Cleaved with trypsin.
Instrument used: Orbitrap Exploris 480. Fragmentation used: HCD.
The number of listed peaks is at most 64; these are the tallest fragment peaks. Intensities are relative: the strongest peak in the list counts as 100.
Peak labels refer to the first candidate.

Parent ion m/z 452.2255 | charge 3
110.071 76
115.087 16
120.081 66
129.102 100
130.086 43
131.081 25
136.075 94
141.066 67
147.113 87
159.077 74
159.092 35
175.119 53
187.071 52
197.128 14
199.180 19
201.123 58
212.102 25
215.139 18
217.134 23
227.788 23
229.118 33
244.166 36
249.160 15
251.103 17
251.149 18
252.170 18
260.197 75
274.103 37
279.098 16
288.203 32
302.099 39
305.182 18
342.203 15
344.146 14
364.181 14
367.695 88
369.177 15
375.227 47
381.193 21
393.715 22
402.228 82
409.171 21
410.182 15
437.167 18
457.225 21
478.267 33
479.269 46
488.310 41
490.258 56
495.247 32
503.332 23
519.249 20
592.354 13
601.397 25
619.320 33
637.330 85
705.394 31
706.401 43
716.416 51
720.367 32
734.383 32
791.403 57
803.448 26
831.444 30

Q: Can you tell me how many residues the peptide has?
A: Length: 13 residues.

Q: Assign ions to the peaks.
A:
* 129.102 = y1-H2O
* 130.086 = y1-NH3
* 131.081 = a2
* 136.075 = imm(Y)
* 141.066 = b2-H2O
* 147.113 = y1
* 159.077 = b2
* 159.092 = imm(W)
* 201.123 = y2-NH3
* 274.103 = b3
* 305.182 = y3
* 409.171 = a4
* 437.167 = b4
* 619.320 = y6
* 720.367 = y7

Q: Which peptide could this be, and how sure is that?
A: SADYVVTGAWSAK
Confidence: 99%

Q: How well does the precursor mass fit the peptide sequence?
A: The theoretical m/z is 452.2261, which gives an error of -1.3 ppm.

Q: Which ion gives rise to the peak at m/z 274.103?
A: m/z 274.103 corresponds to b3, i.e. the first 3 residues (SAD), charge 1+.

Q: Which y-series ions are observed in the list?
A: y1, y3, y6 and y7.